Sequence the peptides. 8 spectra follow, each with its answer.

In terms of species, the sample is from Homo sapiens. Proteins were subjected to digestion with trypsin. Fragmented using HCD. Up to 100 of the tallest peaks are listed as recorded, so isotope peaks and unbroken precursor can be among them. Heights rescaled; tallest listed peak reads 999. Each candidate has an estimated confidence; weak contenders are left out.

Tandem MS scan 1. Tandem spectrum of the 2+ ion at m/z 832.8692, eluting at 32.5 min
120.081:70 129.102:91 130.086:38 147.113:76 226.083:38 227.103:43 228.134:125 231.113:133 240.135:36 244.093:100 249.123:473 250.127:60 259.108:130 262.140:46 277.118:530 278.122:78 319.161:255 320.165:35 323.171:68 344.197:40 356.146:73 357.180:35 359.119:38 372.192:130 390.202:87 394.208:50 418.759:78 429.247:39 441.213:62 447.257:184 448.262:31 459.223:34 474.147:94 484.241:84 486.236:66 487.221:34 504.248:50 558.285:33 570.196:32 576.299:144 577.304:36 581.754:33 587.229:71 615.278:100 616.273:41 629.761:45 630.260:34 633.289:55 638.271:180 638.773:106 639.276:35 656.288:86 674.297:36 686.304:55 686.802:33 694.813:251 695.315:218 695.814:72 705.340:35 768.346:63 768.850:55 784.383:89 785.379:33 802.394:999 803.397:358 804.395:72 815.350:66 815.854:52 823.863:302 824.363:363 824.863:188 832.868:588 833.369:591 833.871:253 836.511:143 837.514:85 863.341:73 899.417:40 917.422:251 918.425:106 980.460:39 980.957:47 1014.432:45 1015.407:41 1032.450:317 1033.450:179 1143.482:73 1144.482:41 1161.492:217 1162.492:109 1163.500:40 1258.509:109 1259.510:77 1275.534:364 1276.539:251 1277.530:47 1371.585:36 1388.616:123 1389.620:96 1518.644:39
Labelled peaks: [(120.081, "F immonium"), (129.102, "y1-H2O+"), (130.086, "y1-NH3+"), (147.113, "y1+"), (226.083, "int. NE-H2O"), (227.103, "int. PE"), (228.134, "int. LN"), (244.093, "int. NE"), (249.123, "a2+"), (250.127, "a2+ isotope"), (259.108, "b2-H2O+"), (262.140, "y2+"), (277.118, "b2+"), (278.122, "b2+ isotope"), (319.161, "y3+"), (320.165, "y3+ isotope"), (356.146, "int. PEE"), (359.119, "int. NED"), (372.192, "b3-H2O+"), (390.202, "b3+"), (429.247, "y4-H2O+"), (447.257, "y4+"), (448.262, "y4+ isotope"), (474.147, "int. NEDD"), (484.241, "int. PEEK"), (486.236, "b4-H2O+"), (487.221, "b4-NH3+"), (504.248, "b4+"), (558.285, "y5-H2O+"), (576.299, "y5+"), (577.304, "y5+ isotope"), (615.278, "b5-H2O+"), (629.761, "y11-NH3++"), (630.260, "y11-NH3++ isotope"), (633.289, "b5+"), (638.271, "y11++"), (638.773, "y11++ isotope"), (639.276, "y11++ 2nd isotope"), (656.288, "int. PEEKGD"), (686.304, "y12-NH3++"), (686.802, "y12-NH3++ isotope"), (694.813, "y12++"), (695.315, "y12++ isotope"), (695.814, "y12++ 2nd isotope"), (705.340, "y6+"), (768.346, "y13++"), (768.850, "y13++ isotope"), (784.383, "y7-H2O+"), (802.394, "y7+"), (803.397, "y7+ isotope"), (804.395, "y7+ 2nd isotope"), (823.863, "parent-H2O++"), (824.363, "parent-H2O++ isotope"), (824.863, "parent-H2O++ 2nd isotope"), (832.868, "parent++"), (833.369, "parent++ isotope"), (833.871, "parent++ 2nd isotope"), (863.341, "b7+"), (899.417, "y8-H2O+"), (917.422, "y8+"), (918.425, "y8+ isotope"), (1014.432, "y9-H2O+"), (1032.450, "y9+"), (1033.450, "y9+ isotope"), (1143.482, "y10-H2O+"), (1144.482, "y10-H2O+ isotope"), (1161.492, "y10+"), (1162.492, "y10+ isotope"), (1163.500, "y10+ 2nd isotope"), (1258.509, "y11-NH3+"), (1259.510, "y11-NH3+ isotope"), (1275.534, "y11+"), (1276.539, "y11+ isotope"), (1371.585, "y12-NH3+"), (1388.616, "y12+"), (1389.620, "y12+ isotope")]
First choice: EFLNEDDPEEKGDK
Match confidence: very high, 99%
Chemical formula: C70H105N17O30 | Calculated monoisotopic mass: 1663.7213 Da | Source protein: Cyclin-dependent kinase 19 (CDK19, Q9BWU1) | Measured neutral mass: 1663.724 Da | Residues whose order the peaks leave open: none

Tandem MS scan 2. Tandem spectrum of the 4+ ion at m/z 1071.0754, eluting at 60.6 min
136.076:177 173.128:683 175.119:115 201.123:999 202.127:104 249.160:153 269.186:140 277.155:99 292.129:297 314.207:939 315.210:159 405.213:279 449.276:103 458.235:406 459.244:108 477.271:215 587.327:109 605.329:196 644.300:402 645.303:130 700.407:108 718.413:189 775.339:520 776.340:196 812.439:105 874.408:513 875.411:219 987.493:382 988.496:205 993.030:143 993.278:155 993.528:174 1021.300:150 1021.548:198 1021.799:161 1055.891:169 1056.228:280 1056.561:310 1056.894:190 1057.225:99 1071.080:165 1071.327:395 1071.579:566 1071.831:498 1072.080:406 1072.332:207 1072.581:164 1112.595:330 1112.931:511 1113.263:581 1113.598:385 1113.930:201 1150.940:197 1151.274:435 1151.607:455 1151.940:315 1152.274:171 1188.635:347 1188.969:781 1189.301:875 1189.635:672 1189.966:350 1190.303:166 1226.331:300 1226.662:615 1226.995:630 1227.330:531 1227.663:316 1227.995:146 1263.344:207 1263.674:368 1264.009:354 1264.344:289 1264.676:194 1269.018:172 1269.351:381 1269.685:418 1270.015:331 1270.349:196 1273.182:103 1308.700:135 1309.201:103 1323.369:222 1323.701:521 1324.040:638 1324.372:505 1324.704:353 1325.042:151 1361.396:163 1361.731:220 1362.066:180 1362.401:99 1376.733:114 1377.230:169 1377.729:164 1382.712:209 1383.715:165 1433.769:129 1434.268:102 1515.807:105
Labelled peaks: [(136.076, "Y immonium"), (173.128, "a2+"), (175.119, "y1+"), (201.123, "b2+"), (202.127, "b2+ isotope"), (249.160, "int. LY-CO"), (277.155, "int. LY"), (292.129, "int. YQ"), (314.207, "b3+"), (315.210, "b3+ isotope"), (405.213, "int. LYQ"), (449.276, "a4+"), (458.235, "y4+"), (477.271, "b4+"), (587.327, "b5-H2O+"), (605.329, "b5+"), (644.300, "y6+"), (645.303, "y6+ isotope"), (700.407, "b6-H2O+"), (718.413, "b6+"), (775.339, "y7+"), (776.340, "y7+ isotope"), (812.439, "y15++"), (874.408, "y8+"), (875.411, "y8+ isotope"), (987.493, "y9+"), (988.496, "y9+ isotope"), (1055.891, "y27+++"), (1056.228, "y27+++ isotope"), (1056.561, "y27+++ 2nd isotope"), (1056.894, "y27+++ 3rd isotope"), (1071.080, "parent++++"), (1071.327, "parent++++ isotope"), (1071.579, "parent++++ 2nd isotope"), (1071.831, "parent++++ 3rd isotope"), (1112.595, "y29+++"), (1112.931, "y29+++ isotope"), (1113.263, "y29+++ 2nd isotope"), (1113.598, "y29+++ 3rd isotope"), (1150.940, "y30+++"), (1151.274, "y30+++ isotope"), (1151.607, "y30+++ 2nd isotope"), (1151.940, "y30+++ 3rd isotope"), (1188.635, "y31+++"), (1188.969, "y31+++ isotope"), (1189.301, "y31+++ 2nd isotope"), (1189.635, "y31+++ 3rd isotope"), (1226.331, "y32+++"), (1226.662, "y32+++ isotope"), (1226.995, "y32+++ 2nd isotope"), (1227.330, "y32+++ 3rd isotope"), (1269.018, "y33+++"), (1269.351, "y33+++ isotope"), (1269.685, "y33+++ 2nd isotope"), (1270.015, "y33+++ 3rd isotope"), (1323.369, "y34+++"), (1323.701, "y34+++ isotope"), (1324.040, "y34+++ 2nd isotope"), (1324.372, "y34+++ 3rd isotope"), (1376.733, "y24++"), (1377.230, "y24++ isotope"), (1377.729, "y24++ 2nd isotope"), (1382.712, "y13+"), (1383.715, "y13+ isotope")]
First choice: SLLYQILDGIHYLHANWVLHRDLKPANILVMGEGPER
Match confidence: very high, 99%
Chemical formula: C196H306N54O52S | Calculated monoisotopic mass: 4280.2681 Da | Measured neutral mass: 4280.272 Da | Residues whose order the peaks leave open: S1-L2, G9-I10, H11-L13, H14-D22, L23-K24, P25-I28, G32-E33, G34-E36

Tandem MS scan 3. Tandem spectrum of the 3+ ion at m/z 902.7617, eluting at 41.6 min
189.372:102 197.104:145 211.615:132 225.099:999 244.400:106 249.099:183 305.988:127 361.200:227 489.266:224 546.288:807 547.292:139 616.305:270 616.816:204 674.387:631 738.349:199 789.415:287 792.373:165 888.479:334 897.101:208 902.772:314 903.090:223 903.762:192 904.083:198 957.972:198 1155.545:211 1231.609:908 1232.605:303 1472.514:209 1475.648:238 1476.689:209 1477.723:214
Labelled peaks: [(197.104, "a2+"), (225.099, "b2+"), (489.266, "y5+"), (546.288, "y6+"), (547.292, "y6+ isotope"), (616.305, "b10++"), (674.387, "y7+"), (738.349, "b12++"), (789.415, "y8+"), (792.373, "b6+"), (888.479, "y9+"), (897.101, "parent-NH3+++"), (957.972, "y18++"), (1231.609, "b10+"), (1232.605, "b10+ isotope"), (1475.648, "y14+")]
First choice: HSYFEKPKVDDEPMDVDKGPGSTK
Match confidence: high, 90%
Chemical formula: C118H180N30O41S | Calculated monoisotopic mass: 2705.2643 Da | Source protein: Protein Red (IK, Q13123) | Measured neutral mass: 2705.263 Da | Residues whose order the peaks leave open: H1-S2, Y3-K6, P7-D10, D11-E12, P13-D15, P20-K24

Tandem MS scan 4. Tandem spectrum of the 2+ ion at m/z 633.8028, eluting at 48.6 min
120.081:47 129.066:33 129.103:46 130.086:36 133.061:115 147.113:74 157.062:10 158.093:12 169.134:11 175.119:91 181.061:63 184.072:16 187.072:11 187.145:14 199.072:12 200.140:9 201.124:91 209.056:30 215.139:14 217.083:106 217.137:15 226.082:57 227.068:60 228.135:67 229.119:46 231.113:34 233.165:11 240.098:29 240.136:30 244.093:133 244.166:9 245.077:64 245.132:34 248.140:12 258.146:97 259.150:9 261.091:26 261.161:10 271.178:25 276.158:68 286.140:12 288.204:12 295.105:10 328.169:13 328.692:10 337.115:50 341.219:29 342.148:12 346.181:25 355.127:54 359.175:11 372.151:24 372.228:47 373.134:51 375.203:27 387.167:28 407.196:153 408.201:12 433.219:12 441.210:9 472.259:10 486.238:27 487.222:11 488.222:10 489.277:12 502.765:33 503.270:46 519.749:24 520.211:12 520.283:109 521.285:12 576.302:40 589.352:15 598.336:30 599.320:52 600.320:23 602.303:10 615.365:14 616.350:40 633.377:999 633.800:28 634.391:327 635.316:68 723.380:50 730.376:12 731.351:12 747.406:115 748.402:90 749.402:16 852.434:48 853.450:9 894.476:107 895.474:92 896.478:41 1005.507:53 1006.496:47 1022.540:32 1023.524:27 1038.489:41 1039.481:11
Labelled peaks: [(120.081, "F immonium"), (129.103, "y1-H2O+"), (130.086, "y1-NH3+"), (147.113, "y1+"), (200.140, "int. LN-CO"), (217.137, "int. LM-CO"), (226.082, "b2-H2O+"), (227.068, "b2-NH3+"), (228.135, "int. LN"), (233.165, "int. FL-CO"), (244.093, "b2+"), (245.132, "int. LM"), (258.146, "y2-H2O+"), (259.150, "y2-H2O+ isotope"), (261.091, "int. ME"), (261.161, "int. FL"), (276.158, "y2+"), (341.219, "int. LNL"), (355.127, "b3-H2O+"), (359.175, "int. NLM"), (373.134, "b3+"), (375.203, "int. FLN"), (407.196, "y3+"), (408.201, "y3+ isotope"), (472.259, "int. LNLM"), (488.222, "int. NLME"), (520.211, "b4+"), (520.283, "y4+"), (521.285, "y4+ isotope"), (576.302, "y9++"), (730.376, "y6-NH3+"), (747.406, "y6+"), (894.476, "y7+"), (895.474, "y7+ isotope"), (896.478, "y7+ 2nd isotope"), (1005.507, "y8-H2O+"), (1006.496, "y8-NH3+"), (1023.524, "y8+")]
First choice: DQQ[+0.9840]FLNLMEK
Match confidence: high, 95%
Chemical formula: C55H87N13O19S | Calculated monoisotopic mass: 1265.5962 Da | Measured neutral mass: 1265.591 Da | Residues whose order the peaks leave open: L5-N6

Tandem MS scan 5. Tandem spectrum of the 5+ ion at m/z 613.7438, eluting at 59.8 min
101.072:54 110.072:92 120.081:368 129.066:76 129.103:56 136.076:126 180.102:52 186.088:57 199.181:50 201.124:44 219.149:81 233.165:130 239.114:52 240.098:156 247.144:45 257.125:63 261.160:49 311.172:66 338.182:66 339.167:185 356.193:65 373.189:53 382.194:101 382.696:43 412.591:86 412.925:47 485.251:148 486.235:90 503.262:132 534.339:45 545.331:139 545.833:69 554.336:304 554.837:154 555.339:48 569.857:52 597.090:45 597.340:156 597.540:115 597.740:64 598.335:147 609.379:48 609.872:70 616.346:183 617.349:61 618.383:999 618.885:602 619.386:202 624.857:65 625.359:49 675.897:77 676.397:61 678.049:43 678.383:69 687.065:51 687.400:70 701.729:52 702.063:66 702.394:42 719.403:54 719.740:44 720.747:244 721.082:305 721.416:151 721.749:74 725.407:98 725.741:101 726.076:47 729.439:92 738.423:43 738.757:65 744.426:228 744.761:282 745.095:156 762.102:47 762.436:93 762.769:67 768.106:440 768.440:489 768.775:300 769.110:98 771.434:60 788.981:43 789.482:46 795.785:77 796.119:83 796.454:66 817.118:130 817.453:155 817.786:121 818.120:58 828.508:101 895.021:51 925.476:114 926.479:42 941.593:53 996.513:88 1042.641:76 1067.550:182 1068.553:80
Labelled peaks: [(101.072, "a1+"), (120.081, "F immonium"), (129.103, "y1-H2O+"), (219.149, "int. VF-CO"), (233.165, "int. FI-CO"), (239.114, "b2-H2O+"), (240.098, "b2-NH3+"), (247.144, "int. VF"), (257.125, "b2+"), (261.160, "int. FI"), (338.182, "b3-H2O+"), (339.167, "b3-NH3+"), (356.193, "b3+"), (412.591, "y11+++"), (412.925, "y11+++ isotope"), (485.251, "b4-H2O+"), (486.235, "b4-NH3+"), (503.262, "b4+"), (534.339, "y9++"), (569.857, "y10++"), (598.335, "b5-H2O+"), (609.379, "y11-H2O++"), (609.872, "y11-NH3++"), (616.346, "b5+"), (617.349, "b5+ isotope"), (618.383, "y11++"), (618.885, "y11++ isotope"), (619.386, "y11++ 2nd isotope"), (675.897, "y12++"), (676.397, "y12++ isotope"), (687.065, "y18+++"), (687.400, "y18+++ isotope"), (720.747, "y19+++"), (721.082, "y19+++ isotope"), (721.416, "y19+++ 2nd isotope"), (721.749, "y19+++ 3rd isotope"), (744.426, "y20+++"), (744.761, "y20+++ isotope"), (745.095, "y20+++ 2nd isotope"), (768.106, "y21+++"), (768.440, "y21+++ isotope"), (768.775, "y21+++ 2nd isotope"), (769.110, "y21+++ 3rd isotope"), (788.981, "y14++"), (789.482, "y14++ isotope"), (817.118, "y22+++"), (817.453, "y22+++ isotope"), (817.786, "y22+++ 2nd isotope"), (818.120, "y22+++ 3rd isotope"), (895.021, "y16++")]
First choice: QQVFIM[+15.9949]AATNRPDIIDPAILRPGRLDK
Match confidence: very high, 99%
Chemical formula: C135H226N40O39S | Calculated monoisotopic mass: 3063.6652 Da | Source protein: Nuclear valosin-containing protein-like (NVL, O15381) | Measured neutral mass: 3063.683 Da | Residues whose order the peaks leave open: N10-R11, P12-D13, I19-K27

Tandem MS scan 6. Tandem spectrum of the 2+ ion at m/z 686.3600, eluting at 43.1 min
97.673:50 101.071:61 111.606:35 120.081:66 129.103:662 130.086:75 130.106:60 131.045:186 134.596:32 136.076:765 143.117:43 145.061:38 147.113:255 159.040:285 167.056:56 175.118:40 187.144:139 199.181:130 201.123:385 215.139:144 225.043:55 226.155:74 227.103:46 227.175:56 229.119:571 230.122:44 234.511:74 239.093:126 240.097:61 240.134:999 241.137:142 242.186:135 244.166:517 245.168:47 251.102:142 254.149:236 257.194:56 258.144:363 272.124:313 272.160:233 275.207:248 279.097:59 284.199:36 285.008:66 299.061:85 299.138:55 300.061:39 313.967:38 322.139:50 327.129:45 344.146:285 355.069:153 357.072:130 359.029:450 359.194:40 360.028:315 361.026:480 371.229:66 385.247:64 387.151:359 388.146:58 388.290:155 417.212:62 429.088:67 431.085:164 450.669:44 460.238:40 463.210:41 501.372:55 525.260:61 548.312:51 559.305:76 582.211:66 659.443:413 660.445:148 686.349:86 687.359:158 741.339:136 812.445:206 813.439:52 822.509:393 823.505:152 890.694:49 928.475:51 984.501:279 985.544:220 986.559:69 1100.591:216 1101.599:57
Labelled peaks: [(129.103, "y1-H2O+"), (130.086, "y1-NH3+"), (130.106, "y1-H2O+ isotope"), (131.045, "a1+"), (136.076, "Y immonium"), (147.113, "y1+"), (159.040, "b1+"), (254.149, "int. GTL-H2O"), (272.124, "b2+"), (272.160, "int. GTL"), (275.207, "y2+"), (322.139, "int. YGT"), (385.247, "int. GTLL"), (387.151, "b3+"), (388.290, "y3+"), (501.372, "y4+"), (659.443, "y6+"), (660.445, "y6+ isotope"), (822.509, "y7+"), (823.505, "y7+ isotope"), (1100.591, "y9+"), (1101.599, "y9+ isotope")]
First choice: [+43.0058]-DLDYYGTLLKK
Match confidence: very high, 99%
Chemical formula: C63H98N14O20 | Calculated monoisotopic mass: 1370.7082 Da | Source protein: AP-1 complex subunit beta-1 (AP1B1, Q10567) | Measured neutral mass: 1370.705 Da | Residues whose order the peaks leave open: G6-T7

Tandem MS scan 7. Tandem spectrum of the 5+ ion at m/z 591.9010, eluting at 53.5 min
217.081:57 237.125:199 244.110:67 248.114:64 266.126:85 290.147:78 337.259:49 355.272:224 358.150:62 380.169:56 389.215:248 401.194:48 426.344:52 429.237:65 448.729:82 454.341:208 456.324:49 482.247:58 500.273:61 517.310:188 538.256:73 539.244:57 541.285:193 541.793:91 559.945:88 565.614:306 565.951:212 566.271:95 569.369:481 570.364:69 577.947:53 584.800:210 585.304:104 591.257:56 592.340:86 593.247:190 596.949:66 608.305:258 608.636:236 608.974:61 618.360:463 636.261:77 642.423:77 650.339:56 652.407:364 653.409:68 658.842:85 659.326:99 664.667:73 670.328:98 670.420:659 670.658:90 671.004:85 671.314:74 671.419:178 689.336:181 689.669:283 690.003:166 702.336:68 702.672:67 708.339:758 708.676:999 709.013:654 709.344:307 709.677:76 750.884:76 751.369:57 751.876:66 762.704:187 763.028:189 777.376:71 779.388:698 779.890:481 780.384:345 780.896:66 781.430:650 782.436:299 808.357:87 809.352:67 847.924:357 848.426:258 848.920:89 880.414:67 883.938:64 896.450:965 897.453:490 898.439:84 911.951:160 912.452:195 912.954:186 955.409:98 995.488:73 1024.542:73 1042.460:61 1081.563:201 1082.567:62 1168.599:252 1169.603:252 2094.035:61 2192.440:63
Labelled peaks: [(217.081, "int. DT"), (244.110, "int. GW"), (266.126, "int. GAH"), (290.147, "y2+"), (337.259, "b3-H2O+"), (355.272, "b3+"), (358.150, "int. GGWG"), (389.215, "y3+"), (426.344, "a4+"), (429.237, "int. IVDT"), (448.729, "y7++"), (454.341, "b4+"), (517.310, "y4+"), (541.285, "y9++"), (565.614, "y16+++"), (565.951, "y16+++ isotope"), (569.369, "b5+"), (584.800, "y10++"), (585.304, "y10++ isotope"), (608.305, "y18+++"), (608.636, "y18+++ isotope"), (608.974, "y18+++ 2nd isotope"), (618.360, "y5+"), (642.423, "a6+"), (652.407, "b6-H2O+"), (653.409, "b6-H2O+ isotope"), (670.328, "y19+++"), (670.420, "b6+"), (670.658, "y19+++ isotope"), (689.336, "y20+++"), (689.669, "y20+++ isotope"), (690.003, "y20+++ 2nd isotope"), (708.339, "y21+++"), (708.676, "y21+++ isotope"), (709.013, "y21+++ 2nd isotope"), (709.344, "y21+++ 3rd isotope"), (750.884, "y14++"), (762.704, "y22+++"), (779.388, "y15++"), (779.890, "y15++ isotope"), (781.430, "y6+"), (782.436, "y6+ isotope"), (847.924, "y16++"), (848.426, "y16++ isotope"), (848.920, "y16++ 2nd isotope"), (896.450, "y7+"), (897.453, "y7+ isotope"), (911.951, "y18++"), (912.452, "y18++ isotope"), (912.954, "y18++ 2nd isotope"), (1024.542, "y8+"), (1081.563, "y9+"), (1082.567, "y9+ isotope"), (1168.599, "y10+"), (1169.603, "y10+ isotope")]
First choice: KIIVDTYGGWGAHGGGAFSGKDYTKVDR
Match confidence: very high, 99%
Chemical formula: C133H199N37O40 | Calculated monoisotopic mass: 2954.4675 Da | Measured neutral mass: 2954.469 Da | Residues whose order the peaks leave open: K1-I3, G11-A12, G15-F18, D27-R28

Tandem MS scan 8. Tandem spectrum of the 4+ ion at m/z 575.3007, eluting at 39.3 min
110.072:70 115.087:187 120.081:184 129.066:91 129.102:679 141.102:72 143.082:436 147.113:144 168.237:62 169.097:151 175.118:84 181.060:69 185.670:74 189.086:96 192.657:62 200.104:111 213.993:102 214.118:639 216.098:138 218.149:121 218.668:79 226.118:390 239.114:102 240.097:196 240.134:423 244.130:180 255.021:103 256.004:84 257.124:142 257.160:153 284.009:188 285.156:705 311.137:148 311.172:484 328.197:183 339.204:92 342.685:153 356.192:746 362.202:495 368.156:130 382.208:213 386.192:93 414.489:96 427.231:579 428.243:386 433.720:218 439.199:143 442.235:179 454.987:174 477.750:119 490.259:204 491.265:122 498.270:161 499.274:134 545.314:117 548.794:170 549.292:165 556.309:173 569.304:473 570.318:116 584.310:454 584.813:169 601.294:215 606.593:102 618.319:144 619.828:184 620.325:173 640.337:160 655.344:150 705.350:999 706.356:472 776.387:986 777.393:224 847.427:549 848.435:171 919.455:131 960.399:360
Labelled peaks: [(129.102, "y1-H2O+"), (147.113, "y1+"), (214.118, "int. AAA"), (216.098, "int. GSA"), (218.149, "y2+"), (226.118, "b2-H2O+"), (244.130, "b2+"), (285.156, "int. AAAA"), (339.204, "b3-H2O+"), (342.685, "b6++"), (362.202, "y4+"), (428.243, "b4+"), (433.720, "b8-NH3++"), (442.235, "b8++"), (477.750, "b9++"), (490.259, "y5+"), (491.265, "y5+ isotope"), (548.794, "b11++"), (549.292, "b11++ isotope"), (556.309, "b5+"), (584.310, "b12++"), (584.813, "b12++ isotope"), (601.294, "y6-NH3+"), (618.319, "y6+"), (619.828, "b13++"), (620.325, "b13++ isotope"), (655.344, "b14++"), (705.350, "y7+"), (706.356, "y7+ isotope"), (776.387, "y8+"), (777.393, "y8+ isotope"), (847.427, "y9+"), (848.435, "y9+ isotope")]
First choice: DKLAQQQAAAAAAAAAAASQQGSAK
Match confidence: very high, 99%
Chemical formula: C94H160N32O35 | Calculated monoisotopic mass: 2297.1724 Da | Source protein: F-box-like/WD repeat-containing protein TBL1XR1 (TBL1XR1, Q9BZK7) | Measured neutral mass: 2297.174 Da | Residues whose order the peaks leave open: D1-K2, L3-A4, Q7-A8, G22-S23